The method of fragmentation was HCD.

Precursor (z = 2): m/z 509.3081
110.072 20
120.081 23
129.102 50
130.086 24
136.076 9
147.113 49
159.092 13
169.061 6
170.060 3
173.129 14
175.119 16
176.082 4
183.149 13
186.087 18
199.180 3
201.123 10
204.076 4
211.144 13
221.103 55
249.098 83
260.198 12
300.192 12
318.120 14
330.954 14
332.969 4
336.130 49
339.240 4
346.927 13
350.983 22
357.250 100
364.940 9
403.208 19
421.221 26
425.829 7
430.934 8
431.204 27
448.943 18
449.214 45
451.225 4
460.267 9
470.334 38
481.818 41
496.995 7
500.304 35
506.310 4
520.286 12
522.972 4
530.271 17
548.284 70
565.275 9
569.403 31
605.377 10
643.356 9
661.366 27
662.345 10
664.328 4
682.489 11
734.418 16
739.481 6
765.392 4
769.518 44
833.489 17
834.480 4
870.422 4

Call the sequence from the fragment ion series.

The 2+ precursor at m/z 509.3081 corresponds to a neutral mass of 1016.602 Da.

y-ion series, C-terminus onward, starting at 19.018 (water plus a proton):
y1 147.113: +128.095 = K
y2 260.198: +113.085 = L/I
y3 357.250: +97.052 = P
y4 470.334: +113.084 = L/I
y5 569.403: +99.069 = V
y6 682.489: +113.086 = L/I
y7 769.518: +87.029 = S
Beyond the last y ion, up to the whole peptide (MH+): 248.09 = a gap (could be M(+15.99) + T, in either order)

b ions: N-terminus first, starting mass one proton (1.007):
b2 249.098: +248.091 = a gap (could be M(+15.99) + T, in either order)
b3 336.130: +87.032 = S
b4 449.214: +113.084 = L/I
b5 548.284: +99.070 = V
b6 661.366: +113.082 = L/I
Beyond the last b ion, up to the whole peptide (MH+, less water): 338.23 = an open gap

So far the sequence reads [248.091 Da]SLVLPLK, with masses in place of the unread parts. L is written for L/I.

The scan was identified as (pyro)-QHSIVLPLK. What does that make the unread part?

(pyro)-QH accounts for the 248.091 gap (calc. 248.091).
The whole peptide comes to 1016.602 Da, against 1016.602 measured.

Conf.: confident, 99%
Ion assignments: y1 = 147.11, y2 = 260.20, y3 = 357.25, y4 = 470.33, y5 = 569.40, y6 = 682.49, y7 = 769.52, b2 = 249.10, b3 = 336.13, b4 = 449.21, b5 = 548.28, b6 = 661.37, y1-H2O = 129.10, y1-NH3 = 130.09, y3-H2O = 339.24, b3-H2O = 318.12, b4-H2O = 431.20, b5-H2O = 530.27, b6-H2O = 643.36, a2 = 221.10, a4 = 421.22, a5 = 520.29, precursor-H2O++ = 500.30, SI-CO internal = 173.13, LP-CO internal = 183.15, SI internal = 201.12, LP internal = 211.14, SIV internal = 300.19, immonium H = 110.07